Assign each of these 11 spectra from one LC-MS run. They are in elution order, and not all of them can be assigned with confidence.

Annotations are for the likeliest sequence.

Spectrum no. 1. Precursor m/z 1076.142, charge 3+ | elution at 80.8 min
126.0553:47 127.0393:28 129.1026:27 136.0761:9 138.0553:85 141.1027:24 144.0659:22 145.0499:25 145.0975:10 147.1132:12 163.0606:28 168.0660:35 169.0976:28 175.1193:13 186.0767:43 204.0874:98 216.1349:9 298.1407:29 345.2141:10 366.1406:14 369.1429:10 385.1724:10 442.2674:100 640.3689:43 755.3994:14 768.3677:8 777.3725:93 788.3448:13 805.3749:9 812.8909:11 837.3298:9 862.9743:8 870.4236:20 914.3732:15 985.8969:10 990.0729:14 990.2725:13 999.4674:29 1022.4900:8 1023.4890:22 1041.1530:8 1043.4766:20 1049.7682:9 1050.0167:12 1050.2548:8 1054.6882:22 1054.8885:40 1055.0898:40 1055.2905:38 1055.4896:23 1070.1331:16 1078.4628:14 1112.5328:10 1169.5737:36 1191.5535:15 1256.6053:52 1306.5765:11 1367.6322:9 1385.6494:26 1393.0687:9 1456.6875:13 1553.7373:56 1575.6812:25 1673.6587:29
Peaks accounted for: {"y1-18": 129.1026, "int(AP-28)": 141.1027, "y1": 147.1132, "int(AP)": 169.0976, "b2": 216.1349, "int(EAP)": 298.1407, "y3": 345.2141, "int(PAES)": 385.1724, "y4": 442.2674, "y6": 640.3689, "y7": 755.3994, "y15-18^2": 768.3677, "y15^2": 777.3725, "b8-17": 788.3448, "b8": 805.3749, "y16^2": 812.8909, "b16^2": 837.3298, "y8": 870.4236, "b19^2": 985.8969, "y9": 999.4674, "prec-98^3": 1043.4766, "prec-18^3": 1070.1331, "b11": 1078.4628, "y11": 1169.5737, "b12": 1191.5535, "y12": 1256.6053, "b13": 1306.5765, "y13-18": 1367.6322, "y13": 1385.6494, "b27^2": 1393.0687, "y14": 1456.6875, "y15": 1553.7373, "b16-98": 1575.6812, "b16": 1673.6587}
What it could be:
- SKENSGTTGSEIDS(+79.97)EAPAESGLEDDPTPPTK (98%)
PTMs: phosphorylation on S14 | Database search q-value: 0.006 | Neutral mass: 3225.404 Da | Stretches of unproven order: S1-K2, E3-T8, G9-E11, S14-E15, G21-L22, P26-T27, P29-T30

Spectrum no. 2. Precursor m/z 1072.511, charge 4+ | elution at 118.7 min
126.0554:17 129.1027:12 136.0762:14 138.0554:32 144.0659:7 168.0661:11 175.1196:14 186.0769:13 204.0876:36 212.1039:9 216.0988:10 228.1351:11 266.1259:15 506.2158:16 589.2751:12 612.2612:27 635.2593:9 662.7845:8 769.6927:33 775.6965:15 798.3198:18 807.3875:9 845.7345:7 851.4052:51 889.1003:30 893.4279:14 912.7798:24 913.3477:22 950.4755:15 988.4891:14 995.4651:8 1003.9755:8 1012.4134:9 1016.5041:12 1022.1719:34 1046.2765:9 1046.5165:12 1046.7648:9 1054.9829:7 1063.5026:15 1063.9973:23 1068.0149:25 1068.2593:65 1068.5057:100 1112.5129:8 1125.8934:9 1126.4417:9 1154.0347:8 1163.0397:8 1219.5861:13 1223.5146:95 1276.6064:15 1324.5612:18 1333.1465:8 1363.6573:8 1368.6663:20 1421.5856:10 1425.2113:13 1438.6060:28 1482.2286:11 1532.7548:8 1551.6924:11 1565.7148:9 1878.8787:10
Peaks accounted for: {"imm Y": 136.0762, "y1": 175.1196, "int(PN)": 212.1039, "int(NT)": 216.0988, "int(IN)": 228.1351, "y5": 506.2158, "b4": 589.2751, "y11^2": 612.2612, "y6": 635.2593, "y12^2": 662.7845, "b19^3": 775.6965, "y7": 798.3198, "b21^3": 851.4052, "b22^3": 889.1003, "b14^2": 893.4279, "b23^3": 912.7798, "y8": 913.3477, "b24^3": 950.4755, "b25^3": 988.4891, "y9": 1012.4134, "b26^3": 1022.1719, "prec-17^4": 1068.2593, "prec-17^4 iso1": 1068.5057, "b18^2": 1112.5129, "b19-18^2": 1154.0347, "b19^2": 1163.0397, "b20^2": 1219.5861, "y11": 1223.5146, "b21^2": 1276.6064, "y12": 1324.5612, "b22^2": 1333.1465, "b23^2": 1368.6663, "y13-17": 1421.5856, "b24^2": 1425.2113, "y13": 1438.6060, "b25^2": 1482.2286, "b26^2": 1532.7548, "y14": 1551.6924}
What it could be:
- YRPD(+57.02)EQPSLRPHHDSSTYTINLALNTPNVDYEGGGC(+57.02)R (15%)
- (+57.02)-YRPDEQPSLRPHHDSSTYTINLALNTPNVDYEGGGC(+57.02)R (10%)
- YRPDEQPSLRPH(+57.02)HDSSTYTINLALNTPNVDYEGGGC(+57.02)R (5%)
- YRPDEQPSLRPHH(+57.02)DSSTYTINLALNTPNVDYEGGGC(+57.02)R (5%)
- other (65%)
These differ only in where the modification sits.
Neutral mass: 4286.015 Da

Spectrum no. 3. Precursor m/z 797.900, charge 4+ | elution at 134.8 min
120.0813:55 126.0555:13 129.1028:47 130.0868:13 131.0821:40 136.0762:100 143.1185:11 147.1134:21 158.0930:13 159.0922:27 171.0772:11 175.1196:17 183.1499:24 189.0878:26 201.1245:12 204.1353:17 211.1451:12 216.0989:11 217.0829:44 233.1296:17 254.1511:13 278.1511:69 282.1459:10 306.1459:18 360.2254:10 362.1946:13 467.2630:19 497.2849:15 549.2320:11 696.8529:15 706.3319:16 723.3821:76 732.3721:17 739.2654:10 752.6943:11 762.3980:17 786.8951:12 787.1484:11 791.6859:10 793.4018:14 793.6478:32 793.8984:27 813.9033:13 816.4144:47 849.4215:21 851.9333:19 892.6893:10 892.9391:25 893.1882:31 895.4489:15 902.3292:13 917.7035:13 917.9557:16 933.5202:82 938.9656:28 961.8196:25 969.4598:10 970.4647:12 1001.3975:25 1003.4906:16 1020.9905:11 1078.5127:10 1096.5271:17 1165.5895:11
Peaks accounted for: no assignments
What it could be: unknown
Neutral mass: 3187.571 Da

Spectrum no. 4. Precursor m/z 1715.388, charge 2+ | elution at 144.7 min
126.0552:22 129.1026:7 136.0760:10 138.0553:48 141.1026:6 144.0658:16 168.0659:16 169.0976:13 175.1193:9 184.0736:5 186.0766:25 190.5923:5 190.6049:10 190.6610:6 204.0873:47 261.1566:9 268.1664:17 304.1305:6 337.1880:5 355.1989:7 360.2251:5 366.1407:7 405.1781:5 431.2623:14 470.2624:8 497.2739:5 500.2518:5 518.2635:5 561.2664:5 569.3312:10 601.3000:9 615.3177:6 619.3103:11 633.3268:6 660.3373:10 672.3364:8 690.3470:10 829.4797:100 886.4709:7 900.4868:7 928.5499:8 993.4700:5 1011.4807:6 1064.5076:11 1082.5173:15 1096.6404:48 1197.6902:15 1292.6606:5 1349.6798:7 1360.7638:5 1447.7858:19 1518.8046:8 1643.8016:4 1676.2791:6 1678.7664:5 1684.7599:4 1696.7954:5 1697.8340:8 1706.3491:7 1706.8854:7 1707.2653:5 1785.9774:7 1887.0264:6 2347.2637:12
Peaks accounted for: {"y1-18": 129.1026, "imm Y": 136.0760, "int(AP-28)": 141.1026, "int(AP)": 169.0976, "y2": 261.1566, "int(PAV)": 268.1664, "b3-18": 304.1305, "int(PAVS)": 355.1989, "y3": 360.2251, "y4": 431.2623, "int(PTTVA)": 470.2624, "int(PAVSY)": 518.2635, "b6": 561.2664, "int(PTTVAV)": 569.3312, "int(PAVSYT)": 619.3103, "int(PISYTA)": 633.3268, "b7": 660.3373, "y8": 829.4797, "y9": 928.5499, "b10-18": 993.4700, "b10": 1011.4807, "b11-18": 1064.5076, "b11": 1082.5173, "y11": 1096.6404, "y12": 1197.6902, "b13": 1292.6606, "y13": 1360.7638, "y14": 1447.7858, "y30^2": 1518.8046, "b16": 1643.8016, "y18": 1785.9774, "y19": 1887.0264, "y23": 2347.2637}
What it could be:
- YSAAPAVSYTAPISYTAPAVSYTPAVPTTVAVNK with an M+1 precursor (99%)
PTMs: none | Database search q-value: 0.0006 | Neutral mass: 3428.761 Da (M+1 peak) | Stretches of unproven order: Y1-A4, P5-A6, S8-T10, P12-I13, S14-Y15, A17-V20, P24-A25, P27-V30, N33-K34

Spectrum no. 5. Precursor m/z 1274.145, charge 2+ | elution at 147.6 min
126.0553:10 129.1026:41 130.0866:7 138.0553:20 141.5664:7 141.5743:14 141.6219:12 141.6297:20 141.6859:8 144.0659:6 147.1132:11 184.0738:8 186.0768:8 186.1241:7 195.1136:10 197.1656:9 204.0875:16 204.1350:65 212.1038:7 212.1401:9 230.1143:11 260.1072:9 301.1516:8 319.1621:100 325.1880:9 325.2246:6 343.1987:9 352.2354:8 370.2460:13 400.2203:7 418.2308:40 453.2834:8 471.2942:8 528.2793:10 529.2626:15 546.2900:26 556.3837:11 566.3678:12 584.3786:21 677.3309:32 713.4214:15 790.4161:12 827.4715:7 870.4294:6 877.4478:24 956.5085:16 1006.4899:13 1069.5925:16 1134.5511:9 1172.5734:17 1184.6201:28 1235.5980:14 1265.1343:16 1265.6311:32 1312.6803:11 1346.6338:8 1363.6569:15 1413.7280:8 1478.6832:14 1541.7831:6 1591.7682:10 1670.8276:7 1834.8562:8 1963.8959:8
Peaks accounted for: {"y1-18": 129.1026, "y1-17": 130.0866, "y1": 147.1132, "y2-18": 186.1241, "y2": 204.1350, "int(QT-18)": 212.1038, "int(QT)": 230.1143, "int(MQ)": 260.1072, "y3-18": 301.1516, "y3": 319.1621, "int(IQT-18)": 325.1880, "int(IQT)": 343.1987, "b3-18": 352.2354, "b3": 370.2460, "y4-18": 400.2203, "y4": 418.2308, "b4-18": 453.2834, "b4": 471.2942, "y5-17": 529.2626, "y5": 546.2900, "a5": 556.3837, "b5-18": 566.3678, "b5": 584.3786, "y6": 677.3309, "b6": 713.4214, "y7": 790.4161, "b7": 827.4715, "b15-18^2": 870.4294, "y8": 877.4478, "b8": 956.5085, "y9": 1006.4899, "b9": 1069.5925, "y10": 1134.5511, "b20^2": 1172.5734, "b10": 1184.6201, "y11": 1235.5980, "prec-18^2": 1265.1343, "prec-17^2": 1265.6311, "b11": 1312.6803, "y12-17": 1346.6338, "y12": 1363.6569, "b12": 1413.7280, "y13": 1478.6832, "b13": 1541.7831, "y14": 1591.7682, "b14": 1670.8276, "y16": 1834.8562, "y17": 1963.8959}
What it could be:
- KIQTIENELDQTQESLMQVN(+0.98)GK (99%)
PTMs: deamidation on N20 | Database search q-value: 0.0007 | Neutral mass: 2546.275 Da | Stretches of unproven order: K1-Q3

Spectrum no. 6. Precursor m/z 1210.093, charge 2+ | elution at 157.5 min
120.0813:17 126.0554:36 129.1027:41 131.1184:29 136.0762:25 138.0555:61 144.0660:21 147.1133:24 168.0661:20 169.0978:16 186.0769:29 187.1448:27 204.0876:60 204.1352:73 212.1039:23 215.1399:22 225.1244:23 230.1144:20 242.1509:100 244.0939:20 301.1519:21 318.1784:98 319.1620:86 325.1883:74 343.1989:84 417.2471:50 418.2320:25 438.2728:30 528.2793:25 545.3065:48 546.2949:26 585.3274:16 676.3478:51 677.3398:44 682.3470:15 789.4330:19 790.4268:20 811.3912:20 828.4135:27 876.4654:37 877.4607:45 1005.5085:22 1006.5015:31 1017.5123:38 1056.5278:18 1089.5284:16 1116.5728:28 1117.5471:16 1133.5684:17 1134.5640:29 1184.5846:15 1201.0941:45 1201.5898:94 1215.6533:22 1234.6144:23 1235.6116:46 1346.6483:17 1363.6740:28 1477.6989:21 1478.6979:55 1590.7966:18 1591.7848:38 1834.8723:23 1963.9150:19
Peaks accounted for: {"y1-18": 129.1027, "y1": 147.1133, "int(TI-28)": 187.1448, "y2": 204.1352, "int(QT-18)": 212.1039, "int(TI)": 215.1399, "b2-17": 225.1244, "int(QT)": 230.1144, "b2": 242.1509, "int(EN)": 244.0939, "y3-17": 301.1519, "y3": 318.1784, "b3-18": 325.1883, "b3": 343.1989, "y4": 417.2471, "b4-18": 438.2728, "y5-17": 528.2793, "y5": 545.3065, "b5": 585.3274, "y6": 676.3478, "b6-17": 682.3470, "y7": 789.4330, "b7-17": 811.3912, "b7": 828.4135, "y8": 876.4654, "y9": 1005.5085, "b9": 1056.5278, "y19^2": 1089.5284, "b10": 1184.5846, "prec-18^2": 1201.0941, "prec-17^2": 1201.5898, "y11": 1235.6116, "y13": 1478.6979, "y14": 1591.7848, "y16": 1834.8723, "y17": 1963.9150}
What it could be:
- IQTIENELDQTQ(+0.98)ESLMQVNGK (70%)
- IQTIENELDQ(+0.98)TQESLMQVNGK (20%)
These differ only in where the modification sits.
Neutral mass: 2418.171 Da

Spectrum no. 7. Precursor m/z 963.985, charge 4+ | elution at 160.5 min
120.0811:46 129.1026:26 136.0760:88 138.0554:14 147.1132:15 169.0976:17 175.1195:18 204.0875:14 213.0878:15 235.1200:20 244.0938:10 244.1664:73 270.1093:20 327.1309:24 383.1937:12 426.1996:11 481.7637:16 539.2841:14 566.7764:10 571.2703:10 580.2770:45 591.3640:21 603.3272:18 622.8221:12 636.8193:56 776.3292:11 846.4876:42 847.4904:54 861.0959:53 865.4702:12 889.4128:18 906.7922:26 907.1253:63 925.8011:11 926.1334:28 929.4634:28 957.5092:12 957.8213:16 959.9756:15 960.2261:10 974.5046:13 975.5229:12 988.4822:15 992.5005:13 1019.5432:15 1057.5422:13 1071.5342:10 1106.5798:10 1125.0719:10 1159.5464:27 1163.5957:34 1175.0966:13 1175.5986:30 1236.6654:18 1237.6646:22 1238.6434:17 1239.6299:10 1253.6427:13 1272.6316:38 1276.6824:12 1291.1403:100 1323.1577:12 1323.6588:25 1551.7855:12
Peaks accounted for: no assignments
What it could be: unknown
Neutral mass: 3851.911 Da

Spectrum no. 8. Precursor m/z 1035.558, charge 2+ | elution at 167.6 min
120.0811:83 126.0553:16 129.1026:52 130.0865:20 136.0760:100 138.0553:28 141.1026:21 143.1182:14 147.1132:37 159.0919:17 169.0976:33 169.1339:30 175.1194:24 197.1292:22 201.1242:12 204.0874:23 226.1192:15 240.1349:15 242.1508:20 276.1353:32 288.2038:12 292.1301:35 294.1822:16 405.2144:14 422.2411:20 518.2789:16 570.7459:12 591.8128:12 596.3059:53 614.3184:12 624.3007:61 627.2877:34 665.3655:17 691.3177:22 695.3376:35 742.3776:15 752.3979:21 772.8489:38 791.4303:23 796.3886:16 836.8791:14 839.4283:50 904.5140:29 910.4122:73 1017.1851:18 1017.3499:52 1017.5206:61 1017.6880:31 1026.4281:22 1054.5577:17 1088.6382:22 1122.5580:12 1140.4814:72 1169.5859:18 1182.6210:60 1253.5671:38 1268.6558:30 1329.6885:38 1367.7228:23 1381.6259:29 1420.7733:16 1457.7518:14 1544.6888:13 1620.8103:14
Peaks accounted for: {"imm F": 120.0811, "y1-18": 129.1026, "y1-17": 130.0865, "y1": 147.1132, "b3": 276.1353, "y9": 1054.5577, "y10": 1169.5859, "y11": 1268.6558, "y12": 1367.7228}
What it could be:
- AFGLNSLVVDGH(+57.02)DVTELVK (25%)
- other (75%)
Neutral mass: 2069.101 Da

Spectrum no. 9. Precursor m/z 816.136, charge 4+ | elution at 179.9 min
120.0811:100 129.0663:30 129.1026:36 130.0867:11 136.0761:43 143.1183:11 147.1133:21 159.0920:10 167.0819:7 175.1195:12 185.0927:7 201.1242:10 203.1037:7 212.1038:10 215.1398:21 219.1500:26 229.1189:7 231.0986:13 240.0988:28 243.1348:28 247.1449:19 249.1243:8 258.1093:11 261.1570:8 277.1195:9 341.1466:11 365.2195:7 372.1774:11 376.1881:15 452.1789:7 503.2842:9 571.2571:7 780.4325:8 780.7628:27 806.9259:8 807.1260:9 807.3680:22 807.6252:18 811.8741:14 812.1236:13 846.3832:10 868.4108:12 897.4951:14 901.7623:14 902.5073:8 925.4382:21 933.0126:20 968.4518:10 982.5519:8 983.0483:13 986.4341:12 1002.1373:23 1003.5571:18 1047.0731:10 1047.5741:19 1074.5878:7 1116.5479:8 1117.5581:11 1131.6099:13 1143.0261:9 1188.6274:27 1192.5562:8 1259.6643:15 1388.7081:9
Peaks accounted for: no assignments
What it could be: no peptide assigned
Neutral mass: 3260.515 Da

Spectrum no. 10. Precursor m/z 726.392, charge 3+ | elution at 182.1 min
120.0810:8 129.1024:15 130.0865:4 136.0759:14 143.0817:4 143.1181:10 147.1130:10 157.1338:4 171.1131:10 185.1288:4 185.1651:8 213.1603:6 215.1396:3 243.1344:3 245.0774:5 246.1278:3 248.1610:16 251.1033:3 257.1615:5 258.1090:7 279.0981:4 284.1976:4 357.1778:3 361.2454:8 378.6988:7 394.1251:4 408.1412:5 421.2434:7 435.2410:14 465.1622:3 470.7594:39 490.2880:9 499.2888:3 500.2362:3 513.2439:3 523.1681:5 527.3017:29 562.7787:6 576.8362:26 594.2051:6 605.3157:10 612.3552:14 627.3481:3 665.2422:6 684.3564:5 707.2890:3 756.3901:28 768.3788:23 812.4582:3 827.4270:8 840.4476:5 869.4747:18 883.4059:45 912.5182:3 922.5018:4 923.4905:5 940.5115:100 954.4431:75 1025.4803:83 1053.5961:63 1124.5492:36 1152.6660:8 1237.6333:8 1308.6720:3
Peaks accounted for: {"b2-18^2": 120.0810, "y1-18": 129.1024, "y1-17": 130.0865, "imm Y": 136.0759, "int(AA)": 143.0817, "int(VA-28)": 143.1181, "y1": 147.1130, "int(LA-28)": 157.1338, "int(VA)": 171.1131, "int(LA)": 185.1288, "int(IV-28)": 185.1651, "int(IV)": 213.1603, "int(IT)": 215.1396, "int(IE)": 243.1344, "int(DE)": 245.0774, "y2": 248.1610, "int(DY-28)": 251.1033, "b2": 257.1615, "int(EQ)": 258.1090, "int(DY)": 279.0981, "int(AIV)": 284.1976, "int(VAAD)": 357.1778, "y3": 361.2454, "b6^2": 378.6988, "int(DYD)": 394.1251, "int(YDE)": 408.1412, "b7^2": 435.2410, "int(ADYD)": 465.1622, "b8^2": 470.7594, "y4": 490.2880, "b4": 499.2888, "int(IEQE)": 500.2362, "y9^2": 513.2439, "int(DYDE)": 523.1681, "b9^2": 527.3017, "y10^2": 562.7787, "b10^2": 576.8362, "y5": 605.3157, "b11^2": 612.3552, "b5": 627.3481, "b6": 756.3901, "y6": 768.3788, "b7": 869.4747, "y7": 883.4059, "a8": 912.5182, "b8-18": 922.5018, "b8-17": 923.4905, "b8": 940.5115, "y8": 954.4431, "y9": 1025.4803, "b9": 1053.5961, "y10": 1124.5492, "b10": 1152.6660, "y11": 1237.6333, "y12": 1308.6720}
What it could be:
- (+57.02)-AKIEQELAIVAADYDEITK (30%)
- AK(+57.02)IEQELAIVAADYDEITK (25%)
- other (45%)
These differ only in where the modification sits.
Neutral mass: 2176.154 Da

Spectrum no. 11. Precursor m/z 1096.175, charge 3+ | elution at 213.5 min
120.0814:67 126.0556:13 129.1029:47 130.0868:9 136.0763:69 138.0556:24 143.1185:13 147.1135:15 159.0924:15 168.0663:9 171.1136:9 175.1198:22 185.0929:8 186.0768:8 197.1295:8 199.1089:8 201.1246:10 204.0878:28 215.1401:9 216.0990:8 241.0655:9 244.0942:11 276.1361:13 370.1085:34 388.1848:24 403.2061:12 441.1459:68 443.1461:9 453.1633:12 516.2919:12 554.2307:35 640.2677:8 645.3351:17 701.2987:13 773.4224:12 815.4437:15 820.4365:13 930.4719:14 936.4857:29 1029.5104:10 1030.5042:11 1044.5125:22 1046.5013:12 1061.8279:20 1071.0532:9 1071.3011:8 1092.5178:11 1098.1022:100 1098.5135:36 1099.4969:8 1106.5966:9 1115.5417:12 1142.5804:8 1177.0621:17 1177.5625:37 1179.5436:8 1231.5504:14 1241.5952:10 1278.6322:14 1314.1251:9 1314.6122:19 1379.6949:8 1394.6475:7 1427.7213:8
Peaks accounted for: {"imm F": 120.0814, "imm Y": 136.0763, "y1": 175.1198, "a2": 216.0990, "b2": 244.0942, "y3": 403.2061, "y4": 516.2919, "b6-18": 640.2677, "y5": 645.3351, "y7": 815.4437, "b9": 1046.5013, "y20^2": 1177.5625, "y21^2": 1241.5952}
What it could be:
- (+57.02)-GENNSVFQLTEQFLTEDYANNGIELNNR (25%)
- GE(+57.02)NNSVFQLTEQFLTEDYANNGIELNNR (5%)
- other (70%)
These differ only in where the modification sits.
Neutral mass: 3285.503 Da

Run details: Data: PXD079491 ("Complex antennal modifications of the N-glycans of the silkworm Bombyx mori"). The origin of the sample is Bombyx mori. Digestion of the proteins employed trypsin. Instrument used: Q Exactive HF. Fragmentation used: HCD.